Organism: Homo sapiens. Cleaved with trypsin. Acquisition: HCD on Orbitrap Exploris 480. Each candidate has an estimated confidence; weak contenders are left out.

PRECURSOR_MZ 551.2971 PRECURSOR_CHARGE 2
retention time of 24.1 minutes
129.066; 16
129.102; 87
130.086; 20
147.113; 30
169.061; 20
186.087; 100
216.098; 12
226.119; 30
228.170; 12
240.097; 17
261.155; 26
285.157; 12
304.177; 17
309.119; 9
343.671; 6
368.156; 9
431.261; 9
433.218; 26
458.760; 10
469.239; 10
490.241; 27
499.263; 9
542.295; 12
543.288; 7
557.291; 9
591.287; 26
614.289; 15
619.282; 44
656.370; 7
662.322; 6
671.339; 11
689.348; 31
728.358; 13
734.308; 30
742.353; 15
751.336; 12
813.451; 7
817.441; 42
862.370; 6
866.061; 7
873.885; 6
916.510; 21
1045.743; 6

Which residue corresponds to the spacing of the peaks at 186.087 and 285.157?
Gap of 99.070 observed, consistent with residue mass 99.068 for valine (V).

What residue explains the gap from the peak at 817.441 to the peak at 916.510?
For a gap of 99.069, the match is valine (V), with residue mass 99.068.

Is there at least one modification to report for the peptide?
No modifications to list.

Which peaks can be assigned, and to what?
y1-18 (129.102) | y1-17 (130.086) | y1 (147.113) | b2-17 (169.061) | b2 (186.087) | int(VK) (228.170) | y2 (261.155) | b3 (285.157) | y4 (431.261) | y8^2 (458.760) | b9-18^2 (469.239) | b5 (542.295) | b6 (671.339) | y6 (689.348) | b7 (728.358) | y7 (817.441) | y8 (916.510)

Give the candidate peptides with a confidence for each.
GQVKEEGINK [very high]

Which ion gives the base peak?
The ion observed at m/z 186.087 is b2. It represents the first 2 residues (GQ), charge 1+.